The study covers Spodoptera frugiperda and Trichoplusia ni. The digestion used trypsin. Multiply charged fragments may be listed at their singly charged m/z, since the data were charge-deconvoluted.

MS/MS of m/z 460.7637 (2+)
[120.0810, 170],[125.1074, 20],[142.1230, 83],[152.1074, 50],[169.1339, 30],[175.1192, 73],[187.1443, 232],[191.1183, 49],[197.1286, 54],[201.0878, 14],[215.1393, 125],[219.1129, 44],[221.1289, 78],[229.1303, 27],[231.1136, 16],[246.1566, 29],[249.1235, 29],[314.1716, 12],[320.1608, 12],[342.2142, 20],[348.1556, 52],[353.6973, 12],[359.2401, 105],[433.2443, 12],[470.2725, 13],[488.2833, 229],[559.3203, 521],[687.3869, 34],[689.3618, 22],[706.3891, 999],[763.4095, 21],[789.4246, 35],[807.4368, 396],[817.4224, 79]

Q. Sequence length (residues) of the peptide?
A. The peptide is 8 residues long.

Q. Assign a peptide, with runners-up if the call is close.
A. LTFAEIAR, probability 99%

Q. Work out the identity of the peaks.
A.
706.3891  y6
559.3203  y5
807.4368  y7
187.1443  a2
488.2833  y4
120.0810  imm. F
215.1393  b2
359.2401  y3
221.1289  int TF-CO
175.1192  y1
197.1286  b2-H2O
348.1556  int FAE
191.1183  int FA-CO
219.1129  int FA
789.4246  y7-H2O
246.1566  y2
249.1235  int TF
229.1303  y2-NH3
689.3618  y6-NH3
342.2142  y3-NH3
231.1136  int TF-H2O
201.0878  int AE
470.2725  y4-H2O
320.1608  int TFA
314.1716  int AEI
433.2443  b4
353.6973  y6++

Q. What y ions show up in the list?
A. y1, y2, y3, y4, y5, y6 and y7.